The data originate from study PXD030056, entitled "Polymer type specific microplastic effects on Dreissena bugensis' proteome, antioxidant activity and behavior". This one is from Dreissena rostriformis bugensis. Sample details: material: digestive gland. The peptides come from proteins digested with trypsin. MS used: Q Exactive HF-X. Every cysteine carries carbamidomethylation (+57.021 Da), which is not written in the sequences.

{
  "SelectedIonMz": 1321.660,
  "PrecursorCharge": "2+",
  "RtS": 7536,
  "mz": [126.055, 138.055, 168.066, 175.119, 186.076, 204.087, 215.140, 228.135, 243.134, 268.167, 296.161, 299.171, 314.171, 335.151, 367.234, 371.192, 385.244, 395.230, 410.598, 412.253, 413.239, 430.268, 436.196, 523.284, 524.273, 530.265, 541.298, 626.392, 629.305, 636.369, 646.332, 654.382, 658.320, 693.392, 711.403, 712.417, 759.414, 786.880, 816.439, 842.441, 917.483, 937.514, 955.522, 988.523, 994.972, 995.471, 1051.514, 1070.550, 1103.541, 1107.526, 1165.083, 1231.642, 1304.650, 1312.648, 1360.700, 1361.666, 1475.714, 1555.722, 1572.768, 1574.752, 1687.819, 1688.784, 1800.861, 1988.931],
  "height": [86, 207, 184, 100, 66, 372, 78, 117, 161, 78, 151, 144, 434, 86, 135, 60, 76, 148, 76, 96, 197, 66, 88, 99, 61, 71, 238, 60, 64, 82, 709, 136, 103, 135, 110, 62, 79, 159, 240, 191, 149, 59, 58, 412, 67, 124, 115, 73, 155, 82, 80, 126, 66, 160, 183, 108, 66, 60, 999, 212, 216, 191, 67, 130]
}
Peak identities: 175.119: y1 | 335.151: y2 | 436.196: y3 | 646.332: y5 | 759.414: y6 | 816.439: y7 | 1572.768: y14 | 786.880: y14(2+) | 1687.819: y15 | 1800.861: y16 | 1988.931: y18 | 994.972: y18(2+) | 1051.514: y19(2+) | 1165.083: y21(2+) | 243.134: b2 | 314.171: b3 | 413.239: b4 | 541.298: b5 | 654.382: b6 | 711.403: b7 | 842.441: b8 | 955.522: b9 | 1070.550: b10 | 629.305: y5-NH3 | 296.161: b3-H2O | 395.230: b4-H2O | 523.284: b5-H2O | 524.273: b5-NH3 | 636.369: b6-H2O | 693.392: b7-H2O | 937.514: b9-H2O | 215.140: a2 | 385.244: a4 | 1312.648: p-H2O(2+) | 228.135: internal VQ | 268.167: internal GLP | 299.171: internal AVQ | 412.253: internal LAVQ | 995.471: y18(2+) isotope
Suggested sequence: ELAVQLGMLDP(ox)DERTAAGLPLTCR
Est. probability: 99%
Alternatives: n/a
Modified residues: oxidation on P11
Chemical formula: C111H188N32O38S2
Theoretical neutral mass: 2641.3204 Da
Intensity explained: 66%
Cleavages seen: 15 of 23
Observed mass: 2641.305 Da
Order not fixed by the main ion series: E1-L2, P11-A17, P20-L21